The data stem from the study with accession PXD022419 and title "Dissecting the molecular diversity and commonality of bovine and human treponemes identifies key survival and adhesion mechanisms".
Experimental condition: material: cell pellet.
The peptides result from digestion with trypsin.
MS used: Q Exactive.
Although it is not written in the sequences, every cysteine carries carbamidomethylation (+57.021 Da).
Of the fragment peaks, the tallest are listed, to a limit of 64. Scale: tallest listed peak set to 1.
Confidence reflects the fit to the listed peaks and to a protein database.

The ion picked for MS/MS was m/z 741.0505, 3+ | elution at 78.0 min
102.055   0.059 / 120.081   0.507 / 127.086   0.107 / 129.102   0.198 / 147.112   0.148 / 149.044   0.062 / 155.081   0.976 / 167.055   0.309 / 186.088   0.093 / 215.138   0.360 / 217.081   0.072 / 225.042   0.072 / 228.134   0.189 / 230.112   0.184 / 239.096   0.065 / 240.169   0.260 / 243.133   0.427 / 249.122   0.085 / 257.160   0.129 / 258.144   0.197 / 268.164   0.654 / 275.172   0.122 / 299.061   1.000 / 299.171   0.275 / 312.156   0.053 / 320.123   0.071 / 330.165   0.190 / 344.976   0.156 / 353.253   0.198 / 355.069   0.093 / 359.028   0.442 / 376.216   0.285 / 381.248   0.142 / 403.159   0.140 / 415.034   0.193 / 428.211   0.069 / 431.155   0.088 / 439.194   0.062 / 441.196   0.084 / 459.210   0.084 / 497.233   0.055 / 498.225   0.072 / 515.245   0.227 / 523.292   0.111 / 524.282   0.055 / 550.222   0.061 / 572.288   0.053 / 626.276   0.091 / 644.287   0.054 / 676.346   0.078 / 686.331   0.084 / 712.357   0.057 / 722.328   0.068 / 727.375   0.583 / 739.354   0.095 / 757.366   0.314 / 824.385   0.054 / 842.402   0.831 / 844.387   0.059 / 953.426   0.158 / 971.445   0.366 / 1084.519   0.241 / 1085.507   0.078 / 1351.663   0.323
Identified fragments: 147.112 y1; 275.172 y2; 376.216 y3; 523.292 y4; 727.375 y6; 842.402 y7; 971.445 y8; 1084.519 y9; 1351.663 y12; 676.346 y12²⁺; 243.133 b2; 330.165 b3; 459.210 b4; 572.288 b5; 686.331 b6; 757.366 b7; 129.102 y1-H2O; 257.160 y2-H2O; 258.144 y2-NH3; 824.385 y7-H2O; 953.426 y8-H2O; 312.156 b3-H2O; 441.196 b4-H2O; 739.354 b7-H2O; 215.138 a2; 127.086 int(PG-CO); 155.081 int(PG); 186.088 int(NA); 217.081 int(ES); 228.134 int(LN); 230.112 int(TQ); 249.122 int(FT); 268.164 int(IPG); 299.171 int(LNA); 320.123 int(N[Deamidated]GF); 381.248 int(IPGI); 428.211 int(ELNA); 102.055 E immonium; 120.081 F immonium
First choice: LESELNAIPGIIEN[Deamidated]GFFTQK, probability 0.99
Modifications: deamidation on N14
Elemental formula: C101H157N23O33
Calculated monoisotopic mass: 2220.1314 Da
Mass error: -0.8 ppm
Bond coverage: 15 of 19
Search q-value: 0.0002
Protein: Ribose-5-phosphate isomerase A (rpiA, A0AA87TEU0)
Order taken from the database: L1-E2, P9-I11, G15-F16